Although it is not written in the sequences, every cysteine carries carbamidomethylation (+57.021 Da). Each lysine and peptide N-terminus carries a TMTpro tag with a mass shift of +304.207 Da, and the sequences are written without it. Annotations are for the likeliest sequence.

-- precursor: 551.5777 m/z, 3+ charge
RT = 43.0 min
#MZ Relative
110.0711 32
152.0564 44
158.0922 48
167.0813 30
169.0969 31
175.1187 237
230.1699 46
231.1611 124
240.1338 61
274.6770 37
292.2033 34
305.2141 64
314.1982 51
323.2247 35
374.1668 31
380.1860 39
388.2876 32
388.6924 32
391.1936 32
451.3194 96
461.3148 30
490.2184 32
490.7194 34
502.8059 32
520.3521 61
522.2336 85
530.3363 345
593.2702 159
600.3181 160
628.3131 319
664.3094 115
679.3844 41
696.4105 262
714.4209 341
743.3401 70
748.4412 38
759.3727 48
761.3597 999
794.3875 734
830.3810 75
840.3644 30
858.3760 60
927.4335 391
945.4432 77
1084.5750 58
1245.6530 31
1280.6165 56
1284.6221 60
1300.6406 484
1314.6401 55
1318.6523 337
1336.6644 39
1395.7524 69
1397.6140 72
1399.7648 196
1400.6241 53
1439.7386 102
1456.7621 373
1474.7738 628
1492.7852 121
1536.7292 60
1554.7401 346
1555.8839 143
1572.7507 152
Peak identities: 175.1187 [y1 +R]; 391.1936 [y3 +SE]; 522.2336 [y4 +M]; 593.2702 [y5 +A]; 664.3094 [y6 +A]; 761.3597 [y7 +P]; 461.3148 [b1 +R]; 231.1611 [b1++]; 628.3131 [b2 +S[Phospho]]; 158.0922 [y1-NH3]; 374.1668 [y3-NH3]; 830.3810 [y8-H3PO4]; 927.4335 [y9-H3PO4]; 530.3363 [b2-H3PO4]; 314.1982 [b3-H3PO4++]; 794.3875 [b4-H3PO4]; 600.3181 [a2]; 169.0969 [internal PA]; 240.1338 [internal PAA]; 305.2141 [cleaved tag]
Best hit: RS[Phospho]PS[Phospho]PAAMSER
Reliability: 0.99
Molecular formula: C55[13C]7H108N18[15N]2O26P2S; Error: -0.1 ppm; Matched intensity: 45%; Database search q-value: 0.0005; Protein match: VCP nuclear cofactor family member 1 (Vcf1, A2A6P4); Position in protein: 61-71; Protein's organism: Mus musculus

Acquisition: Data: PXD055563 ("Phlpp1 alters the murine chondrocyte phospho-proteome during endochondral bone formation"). Organism of origin: Mus musculus. The sample: material: chondrocytes; extract: phosphopeptide enriched (Fe-NTA); fraction: 02. Proteins were cut into peptides with trypsin. The data come from Orbitrap Fusion Lumos.